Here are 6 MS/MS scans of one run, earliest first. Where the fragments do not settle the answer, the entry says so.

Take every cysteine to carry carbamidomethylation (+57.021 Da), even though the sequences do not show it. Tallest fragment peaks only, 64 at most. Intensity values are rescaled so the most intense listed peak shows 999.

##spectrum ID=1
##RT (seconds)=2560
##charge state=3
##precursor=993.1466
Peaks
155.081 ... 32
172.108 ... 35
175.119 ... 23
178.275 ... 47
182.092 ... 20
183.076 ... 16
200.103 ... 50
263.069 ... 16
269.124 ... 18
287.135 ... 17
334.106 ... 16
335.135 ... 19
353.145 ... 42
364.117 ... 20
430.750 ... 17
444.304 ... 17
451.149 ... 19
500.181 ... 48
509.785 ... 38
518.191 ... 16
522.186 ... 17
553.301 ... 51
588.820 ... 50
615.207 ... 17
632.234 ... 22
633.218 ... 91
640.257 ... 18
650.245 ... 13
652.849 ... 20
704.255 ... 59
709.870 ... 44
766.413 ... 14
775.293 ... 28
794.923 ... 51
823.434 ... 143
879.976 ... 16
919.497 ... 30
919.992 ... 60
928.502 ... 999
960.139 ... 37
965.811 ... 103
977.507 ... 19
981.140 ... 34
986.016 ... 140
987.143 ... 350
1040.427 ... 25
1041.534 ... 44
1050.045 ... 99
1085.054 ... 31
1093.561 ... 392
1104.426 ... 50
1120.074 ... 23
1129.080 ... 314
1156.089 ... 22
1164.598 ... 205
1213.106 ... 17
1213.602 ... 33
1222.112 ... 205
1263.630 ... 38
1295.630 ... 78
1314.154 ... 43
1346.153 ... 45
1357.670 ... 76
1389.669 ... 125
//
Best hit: QASTM[Oxidation]DAASQDPIGGLNQASGTSLSEIRR
Match probability: 99%
Bonds covered: 22 of 28
Protein: Minichromosome maintenance protein 5 (MCM5, P29496)
Labelled peaks: y18 2+ 928.502, y21 2+ 1093.561, precursor-H2O 3+ 987.143, y22 2+ 1129.080, y24 2+ 1222.112, y23 2+ 1164.598, y16 2+ 823.434, y19 2+ 986.016, y27 2+ 1389.669, y20 2+ 1050.045, b6-NH3 633.218, y25 2+ 1295.630, y27-CH4SO 2+ 1357.670, y18-NH3 2+ 919.992, b7-NH3 704.255, y10 2+ 553.301, y15 2+ 794.923, b2 200.103, y11 2+ 588.820, b11-H2O 1104.426, y26 2+ 1346.153, y13 2+ 709.870, y20-NH3 2+ 1041.534, y26-CH4SO 2+ 1314.154, y25-CH4SO 2+ 1263.630, y9 2+ 509.785, a2 172.108, y24-NH3 2+ 1213.602, y21-NH3 2+ 1085.054, y18-H2O 2+ 919.497, b8-NH3 775.293, y22-H2O 2+ 1120.074, y1 175.119, y23-NH3 2+ 1156.089, b6-H2O 632.234, b2-H2O 182.092, y12 2+ 652.849, int(TM[Oxidation]D) 364.117, y19-NH3 2+ 977.507, int(STM[Oxidation]D) 451.149, b3-H2O 269.124, y7 2+ 430.750, y24-H2O 2+ 1213.106, b3 287.135, y3 444.304, int(M[Oxidation]DA) 334.106, b2-NH3 183.076, y17 2+ 879.976, int(M[Oxidation]D) 263.069, b5-NH3 518.191, y14 2+ 766.413, b6 650.245

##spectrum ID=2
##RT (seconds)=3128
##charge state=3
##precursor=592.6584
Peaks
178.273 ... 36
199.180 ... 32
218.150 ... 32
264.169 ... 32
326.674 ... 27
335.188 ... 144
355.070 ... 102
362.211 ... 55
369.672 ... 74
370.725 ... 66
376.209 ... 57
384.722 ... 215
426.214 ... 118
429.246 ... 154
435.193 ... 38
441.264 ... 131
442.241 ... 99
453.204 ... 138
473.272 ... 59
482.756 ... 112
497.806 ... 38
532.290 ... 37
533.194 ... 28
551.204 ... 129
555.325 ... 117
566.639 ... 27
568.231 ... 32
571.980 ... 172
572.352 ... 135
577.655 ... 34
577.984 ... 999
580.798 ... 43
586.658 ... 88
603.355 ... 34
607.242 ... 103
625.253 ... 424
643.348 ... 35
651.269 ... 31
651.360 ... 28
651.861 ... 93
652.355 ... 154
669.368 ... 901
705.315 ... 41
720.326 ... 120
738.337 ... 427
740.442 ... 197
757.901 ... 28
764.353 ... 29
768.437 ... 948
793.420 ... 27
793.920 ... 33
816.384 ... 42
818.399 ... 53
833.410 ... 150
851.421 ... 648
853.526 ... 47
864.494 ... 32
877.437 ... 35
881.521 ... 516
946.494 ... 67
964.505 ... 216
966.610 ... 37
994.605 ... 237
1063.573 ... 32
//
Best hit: LRGDINVLLLGDPGTAK with an aluminium ion in place of three protons (+23.958 Da); the site is not settled
Match probability: 45%
Could also be: IRGDINVLLLGDPGTAK, carrying an aluminium ion in place of three protons (+23.958 Da) at an undetermined site (prob. 45%)
Labelled peaks for the leading candidate: b7 768.437, b6 669.368, b8 881.521, b9 994.605, b7 2+ 384.722, a7 740.442, b12 2+ 652.355, b6 2+ 335.188, b8 2+ 441.264, b5 555.325, b4 442.241, precursor-H2O 3+ 586.658, y5 473.272, b7-NH3 2+ 376.209, a8 853.526, b9 2+ 497.806, a9 966.610, b12-H2O 2+ 643.348, y9-H2O 877.437, y2 218.150, b8-NH3 864.494, y7-H2O 651.269, y8-H2O 764.353, b6-H2O 651.360, b6-NH3 2+ 326.674

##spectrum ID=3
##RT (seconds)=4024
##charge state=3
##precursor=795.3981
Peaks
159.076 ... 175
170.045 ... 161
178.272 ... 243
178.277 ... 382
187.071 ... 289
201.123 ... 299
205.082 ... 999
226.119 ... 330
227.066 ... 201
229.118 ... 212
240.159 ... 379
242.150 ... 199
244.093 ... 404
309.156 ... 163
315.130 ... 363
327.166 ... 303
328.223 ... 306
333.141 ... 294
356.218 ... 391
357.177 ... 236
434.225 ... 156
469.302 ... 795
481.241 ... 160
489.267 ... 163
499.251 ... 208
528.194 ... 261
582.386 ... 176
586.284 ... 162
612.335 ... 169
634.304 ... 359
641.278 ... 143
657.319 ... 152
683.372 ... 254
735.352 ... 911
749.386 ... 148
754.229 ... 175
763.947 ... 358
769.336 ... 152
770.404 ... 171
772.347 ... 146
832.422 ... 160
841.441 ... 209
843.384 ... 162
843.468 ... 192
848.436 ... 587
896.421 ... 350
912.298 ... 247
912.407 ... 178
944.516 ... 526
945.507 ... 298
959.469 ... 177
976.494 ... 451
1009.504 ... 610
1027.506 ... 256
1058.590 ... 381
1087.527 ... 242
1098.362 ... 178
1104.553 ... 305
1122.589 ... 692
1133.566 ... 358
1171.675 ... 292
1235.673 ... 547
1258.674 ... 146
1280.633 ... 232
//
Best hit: KPILN[Deamidated]NFSM[Oxidation]AFQQITAETDAK
Match probability: 45%
Could also be: KPILNN[Deamidated]FSM[Oxidation]AFQQITAETDAK (prob. 35%); anything else (prob. 20%)
Protein: Cell division control protein 45 (CDC45, Q08032)
Labelled peaks for the leading candidate: y7 735.352, y8 848.436, y9 976.494, y6 634.304, b10 1133.566, y10 1104.553, y2-NH3 201.123, y10-NH3 1087.527, b11 1280.633, y9-NH3 959.469, y4 434.225

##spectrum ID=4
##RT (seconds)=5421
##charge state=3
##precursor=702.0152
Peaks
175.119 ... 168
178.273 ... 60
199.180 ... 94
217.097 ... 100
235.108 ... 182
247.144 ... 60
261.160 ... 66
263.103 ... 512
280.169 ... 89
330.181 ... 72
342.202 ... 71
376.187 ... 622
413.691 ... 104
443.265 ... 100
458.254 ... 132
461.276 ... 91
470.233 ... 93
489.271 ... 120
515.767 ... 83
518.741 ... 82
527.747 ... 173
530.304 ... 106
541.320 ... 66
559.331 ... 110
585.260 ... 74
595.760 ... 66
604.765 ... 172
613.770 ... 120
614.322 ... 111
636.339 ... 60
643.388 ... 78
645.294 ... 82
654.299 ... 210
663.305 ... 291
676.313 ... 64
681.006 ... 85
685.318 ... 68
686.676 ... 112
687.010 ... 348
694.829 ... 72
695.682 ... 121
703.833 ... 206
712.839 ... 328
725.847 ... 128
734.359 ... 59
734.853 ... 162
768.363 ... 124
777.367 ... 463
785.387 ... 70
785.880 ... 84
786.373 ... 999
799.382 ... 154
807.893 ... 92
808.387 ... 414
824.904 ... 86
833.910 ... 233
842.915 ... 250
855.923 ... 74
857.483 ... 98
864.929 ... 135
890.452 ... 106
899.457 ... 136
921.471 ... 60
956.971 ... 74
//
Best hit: FDLLFVVTDDINEIRDR with an aluminium ion in place of three protons (+23.958 Da) (unlocalised)
Match probability: 90%
Protein: DNA replication licensing factor MCM3 (MCM3, P24279)
Labelled peaks: b3 376.187, b2 263.103, y13 2+ 808.387, a2 235.108, y8 2+ 527.747, y1 175.119, y12 2+ 734.853, y13-H2O 2+ 799.382, y14 2+ 864.929, y12-H2O 2+ 725.847, b4 489.271, y4 559.331, y6 2+ 413.691, y7 2+ 470.233, a4 461.276, y4 2+ 280.169, y8-H2O 2+ 518.741, y9 2+ 585.260, y14-H2O 2+ 855.923, int(DLL) 342.202, y11 2+ 685.318, y4-H2O 541.320, y11-H2O 2+ 676.313, y15 2+ 921.471, b5 636.339

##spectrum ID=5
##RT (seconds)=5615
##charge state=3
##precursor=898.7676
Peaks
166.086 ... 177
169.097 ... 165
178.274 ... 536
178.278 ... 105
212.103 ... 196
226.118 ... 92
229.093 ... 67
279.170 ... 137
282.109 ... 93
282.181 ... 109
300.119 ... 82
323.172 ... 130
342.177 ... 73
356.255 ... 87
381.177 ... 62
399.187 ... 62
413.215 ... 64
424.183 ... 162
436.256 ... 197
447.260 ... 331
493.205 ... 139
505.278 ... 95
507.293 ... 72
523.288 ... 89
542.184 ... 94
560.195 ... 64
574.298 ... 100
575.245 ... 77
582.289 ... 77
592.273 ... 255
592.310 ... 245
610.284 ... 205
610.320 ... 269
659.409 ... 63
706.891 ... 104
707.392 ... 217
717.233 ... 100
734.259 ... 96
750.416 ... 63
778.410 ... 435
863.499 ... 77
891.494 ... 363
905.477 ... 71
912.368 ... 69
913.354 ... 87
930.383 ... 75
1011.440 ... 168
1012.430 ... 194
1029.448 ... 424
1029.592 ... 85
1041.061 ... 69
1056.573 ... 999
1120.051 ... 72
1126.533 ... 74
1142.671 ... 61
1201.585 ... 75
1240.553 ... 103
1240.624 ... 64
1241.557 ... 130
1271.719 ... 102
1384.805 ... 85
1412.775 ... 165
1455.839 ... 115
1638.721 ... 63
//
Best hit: EDNNSSSPVVPNPDSVPPQLSSPALF
Match probability: 90%
Bonds covered: 9 of 25
Protein: DNA replication licensing factor MCM4 (MCM4, P30665)
Labelled peaks: y10 1056.573, b10 1029.448, y4 447.260, int(PPQLSS) 610.320, int(PNPDSV) 610.284, int(PPQL) 436.256, b10-NH3 1012.430, y1 166.086, b10-H2O 1011.440, int(PNPD) 424.183, y2 279.170, b12 isotope 1241.557, int(PPQ) 323.172, int(PAL) 282.181, b12 1240.553, b7-NH3 717.233, b7 734.259, b5-H2O 542.184, int(PDS-H2O) 282.109, int(PPQLS) 523.288, b9-NH3 913.354, int(PDS) 300.119, b9 930.383, int(PVVPN) 507.293, b9-H2O 912.368, b5 560.195, b16 1638.721, int(PDSV) 399.187

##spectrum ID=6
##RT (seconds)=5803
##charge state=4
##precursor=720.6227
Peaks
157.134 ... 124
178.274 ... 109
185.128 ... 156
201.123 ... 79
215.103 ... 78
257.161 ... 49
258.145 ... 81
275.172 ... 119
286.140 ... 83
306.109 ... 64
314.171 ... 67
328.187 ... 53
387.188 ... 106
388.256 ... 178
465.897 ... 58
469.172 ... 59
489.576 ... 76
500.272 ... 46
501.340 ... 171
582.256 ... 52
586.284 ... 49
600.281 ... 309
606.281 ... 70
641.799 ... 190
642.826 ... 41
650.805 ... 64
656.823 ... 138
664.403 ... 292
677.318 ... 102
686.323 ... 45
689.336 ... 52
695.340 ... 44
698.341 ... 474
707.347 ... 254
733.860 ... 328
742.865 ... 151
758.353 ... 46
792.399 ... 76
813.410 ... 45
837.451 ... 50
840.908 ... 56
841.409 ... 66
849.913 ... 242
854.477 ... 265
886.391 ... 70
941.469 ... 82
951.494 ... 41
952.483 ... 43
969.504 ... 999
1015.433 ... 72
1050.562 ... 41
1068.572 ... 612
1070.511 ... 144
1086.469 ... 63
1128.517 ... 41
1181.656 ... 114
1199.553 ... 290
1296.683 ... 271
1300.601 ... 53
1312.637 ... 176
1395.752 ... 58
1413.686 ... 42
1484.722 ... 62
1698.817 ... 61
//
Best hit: IAEVDREGAEELTAVDIVDW[Trp->Kynurenin]YLLQK
Match probability: 90%
Bonds covered: 18 of 24
Protein: DNA replication licensing factor MCM6 (MCM6, P53091)
Labelled peaks: y7 969.504, y8 1068.572, b13-H2O 2+ 698.341, b14-H2O 2+ 733.860, b11 2+ 600.281, y5 664.403, b11 1199.553, y10 1296.683, y6 854.477, b13 2+ 707.347, b16 2+ 849.913, y3 388.256, b12 1312.637, y4 501.340, b2 185.128, b14 2+ 742.865, b10 1070.511, b12 2+ 656.823, a2 157.134, y2 275.172, y9 1181.656, int(TAVD) 387.188, int(AVD) 286.140, b9 941.469, y2-NH3 258.145, int(VD) 215.103, b15 2+ 792.399, b3 314.171, b16-H2O 2+ isotope 841.409, int(DW[Trp->Kynurenin]) 306.109, b14 1484.722, b16 1698.817, int(DW[Trp->Kynurenin]Y) 469.172, y11 1395.752, b16-H2O 2+ 840.908, int(VDI) 328.187, int(DW[Trp->Kynurenin]YL) 582.256, y6-NH3 837.451, y2-H2O 257.161, b7 813.410, y7-NH3 952.483, b13 1413.686, y7-H2O 951.494, y8-H2O 1050.562

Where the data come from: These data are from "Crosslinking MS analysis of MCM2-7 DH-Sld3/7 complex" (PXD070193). The sample originates from Saccharomyces cerevisiae. BS3-crosslinked complex, glycerol gradient purified, acetone precipitated, reduced, alkylated, LysC/trypsin digested, C18 StageTip desalted, Superdex 30 SEC fractionated; nanoLC-MS/MS on Orbitrap Fusion Lumos. Conditions of this sample: run type: fraction series; material: purified MCM2-7 double hexamer-Sld3/Sld7 protein complex; treatment: BS3 crosslinking; dose: 5 mM BS3; extract: tryptic peptides, size exclusion enriched crosslinked peptides; fraction: SEC fraction 8. Proteolysis was carried out with trypsin. For these measurements the instrument was Orbitrap Fusion Lumos.